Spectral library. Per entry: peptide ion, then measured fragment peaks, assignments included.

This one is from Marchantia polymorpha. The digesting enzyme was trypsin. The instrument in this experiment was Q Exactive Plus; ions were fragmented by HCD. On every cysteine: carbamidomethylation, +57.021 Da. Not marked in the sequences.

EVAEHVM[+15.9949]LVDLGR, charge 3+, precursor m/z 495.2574
(102.055 136) [a1] (110.071 172) [Imm-H] (120.081 236) (129.102 170) (130.086 87) (136.075 350) (143.117 213) [VA-CO internal] (146.059 48)
(147.112 122) (155.117 42) (157.133 47) (158.092 75) [y1-NH3] (159.076 47) (159.090 46) (171.112 125) [VA internal] (173.128 43)
(175.071 50) (175.118 263) [y1] (183.112 734) (185.164 108) [LV-CO internal] (191.084 79) (199.180 155) (201.123 561) [a2] (203.066 64)
(211.108 95) [b2-H2O] (213.159 75) [LV internal] (215.114 69) [y2-NH3] (215.139 73) (219.079 62) (227.175 80) (229.116 95) [b2] (232.141 135) [y2]
(237.133 80) [HV internal] (249.097 56) [EH-H2O internal] (251.139 47) (254.149 47) (262.149 57) (263.136 117) (267.108 59) [EH internal] (282.143 44) [b3-H2O]
(288.201 43) (310.162 69) (320.134 41) [AEH-H2O internal] (338.144 212) [AEH internal] (345.223 571) [y3] (359.239 70) (397.678 100) [b7-H2O++] (401.286 64)
(408.221 62) (409.216 58) (437.211 95) [VAEH internal] (443.224 48) [y4-NH3] (460.250 999) [y4] (463.277 109) (472.324 92) (476.242 42)
(477.306 85) (501.312 67) (516.291 71) (520.248 58) (528.284 306) [y9++] (548.247 100) [b5-H2O] (559.318 310) [y5] (573.335 170)
(583.799 66) [y10-H2O++] (584.244 72) (585.407 51) (592.803 84) [y10++] (596.328 158) [y11-CH4SO++] (606.331 101) (607.322 41) (619.322 42) [y11-H2O++]
(628.325 442) [y11++] (629.319 51) (647.312 257) [b6-H2O] (656.442 67) (672.404 179) [y6] (674.381 345) (676.345 46) (679.349 47)
(697.330 71) (705.391 75) (730.342 53) (755.439 188) [y7-CH4SO] (761.409 55) (762.419 122) (771.470 163) (776.402 40)
(787.458 82) (794.347 422) [b7-H2O] (818.484 100) (819.436 142) [y7] (825.360 105) (842.500 57) (852.490 41) (854.500 92)
(877.446 54) (879.437 62) (907.430 221) [b8-H2O] (918.499 92) [y8]
Assignment confidence: near certain, 99%

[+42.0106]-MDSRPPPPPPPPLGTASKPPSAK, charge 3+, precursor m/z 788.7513
(101.071 26) (120.081 19) (129.102 77) [y1-H2O] (133.043 19) (136.075 21) (138.968 18) (146.063 37) [a1] (147.112 39) [y1]
(157.133 19) (159.076 15) [GT internal] (167.118 17) [PP-CO internal] (171.112 26) [LG internal] (174.058 91) [b1] (175.119 32) (183.149 20) (185.128 31)
(195.112 27) [PP internal] (199.180 44) (219.133 26) (227.175 39) (268.164 17) [PLG internal] (275.207 48) (298.213 22) (315.138 233) [b5++]
(325.665 17) (349.667 64) (363.665 888) [b6++] (397.206 18) (407.231 19) (412.191 999) [b7++] (418.175 33) (447.255 42)
(460.717 524) [b8++] (472.262 29) [y10++] (481.277 24) [y5-H2O] (499.220 18) (499.286 133) [y5] (509.244 212) [b9++] (514.171 55) (532.218 167) [b4]
(557.770 36) [b10++] (562.280 35) (564.276 27) (568.263 19) (577.335 17) [y12++] (581.757 24) (615.313 16) (625.859 184) [y13++]
(627.378 16) [y6] (629.269 78) [b5] (642.272 50) (645.266 24) (650.324 50) (654.779 87) (655.376 43) (660.278 19)
(674.383 176) [y14++] (679.304 17) (713.370 17) (713.902 22) [y15-H2O++] (714.403 41) (722.911 143) [y15++] (747.375 18) (750.308 18)
(752.437 84) (756.882 37) (769.297 21) (770.361 38) (771.451 24) (771.940 24) (779.851 19) (785.445 33) [y8]
(819.956 27) [y17++] (823.374 52) [b7] (826.446 15) (827.452 20) (849.478 63) (868.405 17) (868.907 40) (886.501 23) [y9]
(892.432 16) [a8] (920.431 105) [b8] (925.422 16) (943.519 92) [y10] (946.526 16) (1017.477 92) [b9] (1056.598 26) [y11] (1114.526 45) [b10]
(1153.653 219) [y12] (1162.482 29) (1229.619 25) (1232.695 18) [y13-H2O] (1250.709 324) [y13] (1279.450 17) (1329.738 16) [y14-H2O] (1347.755 173) [y14]
(1350.477 22) (1358.609 24) (1444.811 58) [y15] (1581.902 15)
Assignment confidence: near certain, 99%